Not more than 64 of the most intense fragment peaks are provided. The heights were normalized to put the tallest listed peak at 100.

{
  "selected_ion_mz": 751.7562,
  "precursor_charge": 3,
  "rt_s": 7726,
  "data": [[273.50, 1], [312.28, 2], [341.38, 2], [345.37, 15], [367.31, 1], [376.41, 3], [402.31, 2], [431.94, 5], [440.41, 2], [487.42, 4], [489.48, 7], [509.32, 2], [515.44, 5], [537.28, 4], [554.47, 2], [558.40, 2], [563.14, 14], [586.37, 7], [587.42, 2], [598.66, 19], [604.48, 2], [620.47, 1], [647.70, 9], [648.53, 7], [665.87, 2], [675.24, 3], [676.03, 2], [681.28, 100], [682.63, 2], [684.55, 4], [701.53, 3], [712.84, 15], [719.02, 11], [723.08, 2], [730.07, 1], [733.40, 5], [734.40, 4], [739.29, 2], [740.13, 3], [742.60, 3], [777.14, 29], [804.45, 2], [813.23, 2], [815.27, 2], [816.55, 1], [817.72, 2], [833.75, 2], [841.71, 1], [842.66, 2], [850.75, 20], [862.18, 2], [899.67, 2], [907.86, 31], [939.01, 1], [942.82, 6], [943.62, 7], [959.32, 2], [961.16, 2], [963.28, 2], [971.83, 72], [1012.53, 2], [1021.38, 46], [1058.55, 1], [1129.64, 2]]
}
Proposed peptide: VLVGANFEEVAFDEK(tmt)K(tmt) (0.99)
Modifications: a TMT 6/10/11-plex tag on K15 and a TMT 6/10/11-plex tag on K16 | Formula: C98[13C]8H167N21[15N]2O30 | Theoretical neutral mass: 2252.2458 Da | Precursor mass error: +0.4 ppm | Backbone bonds with an ion: 12 of 15 | Protein match: Protein disulfide-isomerase (P4hb, P09103) | Species: Mus musculus | Measured neutral mass: 2252.247 Da | Order taken from the database: G4-A5, E8-V10
Explained peaks:
681.28  y14^3+
971.83  y13^2+
1021.38  y14^2+
907.86  y11^2+
777.14  y9^2+
850.75  y10^2+
598.66  y6^2+
712.84  y8^2+ or y15-H2O^3+
563.14  y5^2+
719.02  y15^3+
489.48  y4^2+
733.40  y2
431.94  y3^2+
537.28  b6-NH3
701.53  b7
376.41  y1

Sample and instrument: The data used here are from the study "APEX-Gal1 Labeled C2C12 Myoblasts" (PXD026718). The material is from Mus musculus. Conditions of this sample: strain: C2C12; material: myoblast cells; treatment: APEX-galectin-1 proximity labeling; extract: streptavidin enrichment of biotinylated proteins. Proteins were digested with trypsin. Which instrument and fragmentation? Orbitrap Fusion and CID. The fragment scans are low resolution (about ±0.5 m/z).